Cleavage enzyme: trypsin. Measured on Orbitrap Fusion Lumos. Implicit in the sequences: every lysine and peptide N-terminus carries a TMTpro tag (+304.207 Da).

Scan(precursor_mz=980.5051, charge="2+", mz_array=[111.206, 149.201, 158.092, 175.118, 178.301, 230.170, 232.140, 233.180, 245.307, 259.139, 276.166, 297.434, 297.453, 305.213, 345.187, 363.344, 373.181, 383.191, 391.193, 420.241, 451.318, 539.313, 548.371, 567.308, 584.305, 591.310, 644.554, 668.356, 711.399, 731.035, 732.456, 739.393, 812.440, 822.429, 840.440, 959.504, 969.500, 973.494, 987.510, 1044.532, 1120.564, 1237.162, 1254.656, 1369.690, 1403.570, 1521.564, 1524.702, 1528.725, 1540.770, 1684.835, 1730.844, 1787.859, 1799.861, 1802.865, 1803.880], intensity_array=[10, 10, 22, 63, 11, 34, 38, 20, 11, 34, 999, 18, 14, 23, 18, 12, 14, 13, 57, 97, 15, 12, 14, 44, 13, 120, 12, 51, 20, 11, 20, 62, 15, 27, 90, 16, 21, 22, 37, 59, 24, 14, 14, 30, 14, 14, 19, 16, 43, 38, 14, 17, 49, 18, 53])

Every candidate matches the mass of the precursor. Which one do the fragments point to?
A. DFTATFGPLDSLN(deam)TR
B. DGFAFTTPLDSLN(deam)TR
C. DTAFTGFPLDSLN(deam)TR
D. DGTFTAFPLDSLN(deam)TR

DFTATFGPLDSLN(deam)TR, option A.

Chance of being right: 0.99
Fragment matches: {"276.166": "y2", "591.310": "y5", "420.241": "b1", "840.440": "b5", "175.118": "y1", "739.393": "b4", "1044.532": "b7", "391.193": "y3", "668.356": "b3", "567.308": "b2", "1540.770": "y14", "1684.835": "b13", "987.510": "b6", "259.139": "y2-NH3", "1369.690": "b10", "822.429": "b5-H2O", "1120.564": "y10", "305.213": "tag ion", "973.494": "y9", "158.092": "y1-NH3", "969.500": "b6-H2O", "711.399": "a4", "1254.656": "b9", "373.181": "y3-H2O", "383.191": "int GPLD", "539.313": "a2"}